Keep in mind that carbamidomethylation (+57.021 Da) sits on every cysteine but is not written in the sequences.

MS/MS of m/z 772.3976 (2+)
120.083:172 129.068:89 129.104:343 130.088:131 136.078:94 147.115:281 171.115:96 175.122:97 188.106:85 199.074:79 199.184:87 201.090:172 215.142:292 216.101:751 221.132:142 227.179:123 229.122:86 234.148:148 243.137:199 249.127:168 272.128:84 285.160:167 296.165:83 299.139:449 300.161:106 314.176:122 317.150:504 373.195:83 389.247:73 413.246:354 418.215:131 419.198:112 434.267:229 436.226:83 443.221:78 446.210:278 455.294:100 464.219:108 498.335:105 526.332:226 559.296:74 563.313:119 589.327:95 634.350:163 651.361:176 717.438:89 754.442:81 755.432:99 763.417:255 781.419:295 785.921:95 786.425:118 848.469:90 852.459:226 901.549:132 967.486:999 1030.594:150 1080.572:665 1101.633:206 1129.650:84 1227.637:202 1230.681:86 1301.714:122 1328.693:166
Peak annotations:
147.115 y1
234.148 y2
434.267 y4
563.313 y5
634.350 y6
781.419 y7
852.459 y8
967.486 y9
1080.572 y10
1227.637 y11
1328.693 y12
216.101 b2
317.150 b3
464.219 b4
129.104 y1-H2O
130.088 y1-NH3
763.417 y7-H2O
418.215 y8-NH3²⁺
199.074 b2-NH3
299.139 b3-H2O
446.210 b4-H2O
559.296 b5-H2O
188.106 a2
436.226 a4
201.090 internal AE
221.132 internal TF-CO
229.122 internal LN[+0.9840]
249.127 internal TF
300.161 internal LN[+0.9840]A
419.198 internal AFAE
120.083 immonium F
Best hit: TNTFLN[+0.9840]AFAESLSK
How sure: 99%
Molecular formula: C69H106N16O24
Mass error: +15.6 ppm
Explained intensity: 65%
Cleavages seen: 11 of 13
From protein: UDP-N-acetylmuramate--L-alanine ligase (murC, A0A1D2KZZ0)
Residues: 348-361
Order not shown by the fragments: T1-N2, S11-L12

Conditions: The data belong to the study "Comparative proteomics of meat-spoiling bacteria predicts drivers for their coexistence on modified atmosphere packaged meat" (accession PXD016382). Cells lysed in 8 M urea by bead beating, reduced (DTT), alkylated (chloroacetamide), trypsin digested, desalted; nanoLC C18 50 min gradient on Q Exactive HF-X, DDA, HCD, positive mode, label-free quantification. Sample details: material: bacterial cells; medium: meat simulation medium; time: exponential growth phase. The peptides result from digestion with trypsin. How were the spectra acquired? On Q Exactive HF-X, using HCD.